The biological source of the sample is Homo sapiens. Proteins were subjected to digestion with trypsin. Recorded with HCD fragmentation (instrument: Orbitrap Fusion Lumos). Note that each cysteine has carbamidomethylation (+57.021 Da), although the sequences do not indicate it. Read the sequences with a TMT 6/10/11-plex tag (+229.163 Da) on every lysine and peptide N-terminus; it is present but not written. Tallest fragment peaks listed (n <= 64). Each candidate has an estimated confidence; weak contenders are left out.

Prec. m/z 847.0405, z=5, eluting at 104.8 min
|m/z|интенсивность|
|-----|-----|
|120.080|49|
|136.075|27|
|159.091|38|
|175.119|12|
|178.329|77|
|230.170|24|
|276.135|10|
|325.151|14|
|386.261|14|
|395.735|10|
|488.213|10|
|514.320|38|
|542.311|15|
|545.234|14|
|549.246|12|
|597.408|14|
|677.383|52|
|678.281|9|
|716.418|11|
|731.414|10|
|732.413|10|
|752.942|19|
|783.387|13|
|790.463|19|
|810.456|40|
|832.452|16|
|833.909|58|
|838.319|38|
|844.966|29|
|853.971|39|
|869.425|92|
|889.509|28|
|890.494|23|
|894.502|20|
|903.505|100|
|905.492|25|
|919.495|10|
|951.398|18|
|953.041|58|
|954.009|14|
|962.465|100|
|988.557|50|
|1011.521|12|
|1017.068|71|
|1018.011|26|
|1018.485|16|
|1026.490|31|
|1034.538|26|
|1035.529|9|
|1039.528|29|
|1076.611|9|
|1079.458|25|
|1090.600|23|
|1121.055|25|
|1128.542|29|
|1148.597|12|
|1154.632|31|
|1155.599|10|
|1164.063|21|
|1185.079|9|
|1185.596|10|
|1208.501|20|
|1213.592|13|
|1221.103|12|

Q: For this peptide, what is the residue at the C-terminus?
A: R, arginine.

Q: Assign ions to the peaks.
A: y1 +R at 175.119; y4 +ENM at 549.246; y5 +E at 678.281; y6 +C at 838.319; y7 +L at 951.398; y9 +GA at 1079.458; y10 +E at 1208.501; y11++ +K at 783.387; y12++ +T at 833.909; y13++ +A at 869.425; y14++ +W at 962.465; y15++ +Q at 1026.490; y17++ +GF at 1128.542; y18++ +A at 1164.063; y19++ +V at 1213.592; y27+++ at 1185.596; b2 +GV at 386.261; b3 +Q at 514.320; b4 +Y at 677.383; b5 +L at 790.463; b6 +N[Deamidated] at 905.492; b7 +E at 1034.538; b9++ +IK at 752.942; b10++ +D at 810.456; b11++ +S at 853.971; b12++ +V at 903.505; b13++ +V at 953.041; b14++ +A at 988.557; b15++ +G at 1017.068; b16++ +F at 1090.600; b17++ +Q at 1154.632; b11-H2O++ at 844.966; b12-H2O++ at 894.502; internal-FQ at 276.135; F immonium at 120.080; Y immonium at 136.075; W immonium at 159.091; intact tag at 230.170

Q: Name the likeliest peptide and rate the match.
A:
- GVQYLN[Deamidated]EIKDSVVAGFQWATKEGALCEENMR [99%]